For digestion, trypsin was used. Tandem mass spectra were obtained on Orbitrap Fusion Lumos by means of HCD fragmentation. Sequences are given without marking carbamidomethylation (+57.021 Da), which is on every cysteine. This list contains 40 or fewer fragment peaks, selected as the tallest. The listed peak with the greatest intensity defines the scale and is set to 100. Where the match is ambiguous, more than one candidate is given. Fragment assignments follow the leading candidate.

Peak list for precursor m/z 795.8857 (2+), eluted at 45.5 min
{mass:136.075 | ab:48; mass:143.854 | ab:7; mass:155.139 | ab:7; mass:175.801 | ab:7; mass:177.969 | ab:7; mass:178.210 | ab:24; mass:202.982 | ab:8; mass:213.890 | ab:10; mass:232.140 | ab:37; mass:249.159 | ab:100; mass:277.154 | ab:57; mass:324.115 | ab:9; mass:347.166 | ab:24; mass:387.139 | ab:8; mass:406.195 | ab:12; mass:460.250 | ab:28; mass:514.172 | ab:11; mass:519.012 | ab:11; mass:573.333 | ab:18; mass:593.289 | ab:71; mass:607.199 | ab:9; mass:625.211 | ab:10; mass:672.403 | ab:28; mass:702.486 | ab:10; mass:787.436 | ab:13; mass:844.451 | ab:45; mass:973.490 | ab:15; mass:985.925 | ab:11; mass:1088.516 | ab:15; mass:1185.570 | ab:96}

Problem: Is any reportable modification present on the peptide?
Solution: Negative.

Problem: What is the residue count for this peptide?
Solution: 14 residues.

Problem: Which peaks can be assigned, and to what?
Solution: imm Y 136.075; y2 232.140; a2 249.159; b2 277.154; y3 347.166; b3 406.195; y4 460.250; internal PDEGD 514.172; y5 573.333; y11^2 593.289; y6 672.403; y7 787.436; y8 844.451; y9 973.490; y10 1088.516; y11 1185.570

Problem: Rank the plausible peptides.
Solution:
1) LYEPDEGDVLLDGR (prob. 99%)

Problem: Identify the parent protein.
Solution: ABC transporter, ATP-binding protein GluA (MSMEG_6911, A0R7H1), residues 57 to 70 (not unique: other genes encoding it, 1).

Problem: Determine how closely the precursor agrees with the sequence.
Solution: The m/z calculates to 795.8859, so the error is -0.3 ppm.

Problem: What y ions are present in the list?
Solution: y2, y3, y4, y5, y6, y7, y8, y9, y10 and y11.

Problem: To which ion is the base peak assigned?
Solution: m/z 249.159 is due to a2, that is, the first 2 residues (LY), charge 1+, minus CO.